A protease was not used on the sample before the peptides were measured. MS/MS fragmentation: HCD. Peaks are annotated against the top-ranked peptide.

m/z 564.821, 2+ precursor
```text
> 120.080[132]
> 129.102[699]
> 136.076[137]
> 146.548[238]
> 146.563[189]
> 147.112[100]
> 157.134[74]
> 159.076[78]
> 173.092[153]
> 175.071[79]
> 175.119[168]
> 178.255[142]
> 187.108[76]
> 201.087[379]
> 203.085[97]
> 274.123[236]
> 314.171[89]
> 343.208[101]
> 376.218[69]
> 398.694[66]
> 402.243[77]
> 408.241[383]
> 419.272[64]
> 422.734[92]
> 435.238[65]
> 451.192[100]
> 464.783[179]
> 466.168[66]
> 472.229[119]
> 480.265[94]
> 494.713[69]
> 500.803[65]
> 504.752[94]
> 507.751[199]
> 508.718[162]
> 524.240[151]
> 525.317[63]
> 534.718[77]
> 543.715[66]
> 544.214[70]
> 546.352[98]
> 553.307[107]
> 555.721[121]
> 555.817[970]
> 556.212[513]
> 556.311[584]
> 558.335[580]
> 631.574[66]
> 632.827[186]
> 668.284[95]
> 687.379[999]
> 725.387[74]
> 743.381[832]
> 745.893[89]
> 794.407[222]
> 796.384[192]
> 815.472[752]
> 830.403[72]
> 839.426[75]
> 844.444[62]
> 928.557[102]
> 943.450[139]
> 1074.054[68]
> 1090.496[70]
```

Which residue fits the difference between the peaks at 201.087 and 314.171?
It works out to 113.084, which fits leucine or isoleucine (L/I) (residue mass 113.084).

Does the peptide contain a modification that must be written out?
No.

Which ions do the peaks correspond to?
ion	m/z
y1	175.119
y3	402.243
y5	558.335
y6	687.379
y7	815.472
y7++	408.241
y8	928.557
y8++	464.783
b2	201.087
b3	314.171
a2	173.092
precursor-H2O++	555.817
precursor-NH3++	556.311

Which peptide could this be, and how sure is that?
#1 EAIKEGVNIR - 0.99

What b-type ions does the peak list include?
b2 and b3.

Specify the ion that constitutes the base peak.
m/z 687.379: y6, the last 6 residues (EGVNIR), charge 1+.

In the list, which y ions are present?
y1, y3, y5, y6, y7 and y8.

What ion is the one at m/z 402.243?
mz=402.243; ion=y3; description=the last 3 residues (NIR), charge 1+